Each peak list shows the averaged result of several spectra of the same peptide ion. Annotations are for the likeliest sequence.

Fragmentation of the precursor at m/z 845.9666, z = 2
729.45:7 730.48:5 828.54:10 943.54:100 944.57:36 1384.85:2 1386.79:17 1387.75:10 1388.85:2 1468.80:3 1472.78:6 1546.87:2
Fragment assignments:
mz,ion
729.45,b4
828.54,b5
943.54,b6
944.57,b6 iso1
Call: (itraq8)-GGFYVDPEAK(itraq8)
Conf.: good
Runners-up: none close
Molecular formula: C64[13C]14H119N17[15N]2O22
Calculated mass: 1689.9187 Da
Backbone bonds with an ion: 3 of 9
Residues whose order the peaks leave open: G1-Y4, P7-K10

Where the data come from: The sample analysed here came from Arabidopsis thaliana. Note that fragmentation was by CID. Fragment m/z values are accurate only to about 0.5.